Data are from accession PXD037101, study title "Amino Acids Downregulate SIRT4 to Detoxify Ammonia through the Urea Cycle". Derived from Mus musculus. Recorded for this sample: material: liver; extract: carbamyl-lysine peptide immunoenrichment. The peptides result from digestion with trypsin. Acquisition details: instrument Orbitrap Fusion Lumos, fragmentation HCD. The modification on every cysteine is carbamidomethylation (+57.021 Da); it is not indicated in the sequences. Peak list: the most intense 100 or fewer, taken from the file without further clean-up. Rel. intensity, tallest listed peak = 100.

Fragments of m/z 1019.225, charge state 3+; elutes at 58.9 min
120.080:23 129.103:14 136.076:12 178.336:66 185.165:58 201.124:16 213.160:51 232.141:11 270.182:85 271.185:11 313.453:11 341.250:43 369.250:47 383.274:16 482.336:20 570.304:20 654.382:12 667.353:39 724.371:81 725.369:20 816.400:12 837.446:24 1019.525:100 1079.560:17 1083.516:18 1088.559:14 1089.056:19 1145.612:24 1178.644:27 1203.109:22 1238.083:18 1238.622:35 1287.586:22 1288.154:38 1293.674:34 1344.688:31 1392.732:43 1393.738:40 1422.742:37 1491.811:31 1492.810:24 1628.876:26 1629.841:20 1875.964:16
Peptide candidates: {"VIGVLVADLSLTDMHVVDVELLGPPGPSGR": 0.99}
Modified residues: none; Chemical formula: C136H227N35O42S; Monoisotopic mass: 3054.6424 Da; Backbone bonds with an ion: 15 of 29; Protein: Aspartate dehydrogenase domain-containing protein (Aspdh, Q9DCQ2); Residues whose order the peaks leave open: V1-I2, V6-L9, S10-M14, V19-L21, P25-S28, G29-R30
Interpreted peaks: 185.165 -> a2+ | 201.124 -> internal LS | 213.160 -> b2+ | 232.141 -> y2+ | 270.182 -> b3+ | 271.185 -> b3+ iso1 | 369.250 -> b4+ | 482.336 -> b5+ | 570.304 -> y6+ | 667.353 -> y7+ | 724.371 -> y8+ | 725.369 -> y8+ iso1 | 837.446 -> y9+ | 1079.560 -> y21-H2O++ | 1088.559 -> y21++ | 1089.056 -> y21++ iso1 | 1178.644 -> y12+ | 1293.674 -> y13+ | 1392.732 -> y14+ | 1393.738 -> y14+ iso1 | 1491.811 -> y15+ | 1492.810 -> y15+ iso1 | 1628.876 -> y16+